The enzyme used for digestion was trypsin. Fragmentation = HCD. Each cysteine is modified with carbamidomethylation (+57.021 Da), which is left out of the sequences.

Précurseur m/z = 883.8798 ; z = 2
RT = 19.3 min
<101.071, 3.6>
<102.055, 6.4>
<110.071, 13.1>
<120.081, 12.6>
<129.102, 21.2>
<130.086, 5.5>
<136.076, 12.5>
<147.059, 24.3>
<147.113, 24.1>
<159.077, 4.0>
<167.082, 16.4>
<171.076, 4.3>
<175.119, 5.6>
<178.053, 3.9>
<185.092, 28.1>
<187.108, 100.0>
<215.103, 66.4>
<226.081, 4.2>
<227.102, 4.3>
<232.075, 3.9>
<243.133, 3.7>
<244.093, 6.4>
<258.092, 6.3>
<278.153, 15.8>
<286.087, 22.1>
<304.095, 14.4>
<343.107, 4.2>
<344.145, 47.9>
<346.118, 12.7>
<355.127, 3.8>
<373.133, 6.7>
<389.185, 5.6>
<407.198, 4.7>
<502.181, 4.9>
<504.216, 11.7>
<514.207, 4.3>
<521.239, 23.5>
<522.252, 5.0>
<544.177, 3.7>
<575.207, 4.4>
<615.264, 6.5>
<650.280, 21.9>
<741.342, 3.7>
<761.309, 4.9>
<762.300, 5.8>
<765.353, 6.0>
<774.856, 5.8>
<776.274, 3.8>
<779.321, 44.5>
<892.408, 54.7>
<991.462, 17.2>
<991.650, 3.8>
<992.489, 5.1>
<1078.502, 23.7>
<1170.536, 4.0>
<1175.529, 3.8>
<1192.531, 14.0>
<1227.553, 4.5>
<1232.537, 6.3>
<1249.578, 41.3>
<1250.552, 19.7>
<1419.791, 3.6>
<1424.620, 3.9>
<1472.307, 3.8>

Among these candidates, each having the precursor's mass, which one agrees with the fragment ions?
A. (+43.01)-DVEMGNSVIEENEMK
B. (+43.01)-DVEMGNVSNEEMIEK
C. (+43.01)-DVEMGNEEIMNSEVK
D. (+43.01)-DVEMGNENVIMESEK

Answer: A ((+43.01)-DVEMGNSVIEENEMK).

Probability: 99%
Assignments: y1 = 147.113, y2 = 278.153, y3 = 407.198, y4 = 521.239, y5 = 650.280, y6 = 779.321, y7 = 892.408, y8 = 991.462, y9 = 1078.502, y10 = 1192.531, y11 = 1249.578, b5 = 575.207, b7 = 776.274, y1-18 = 129.102, y1-17 = 130.086, y3-18 = 389.185, y4-17 = 504.216, y6-18 = 761.309, y6-17 = 762.300, y10-17 = 1175.529, y11-17 = 1232.537, int EEN-18 = 355.127, int EEN = 373.133, int EENE = 502.181, Imm-E = 102.055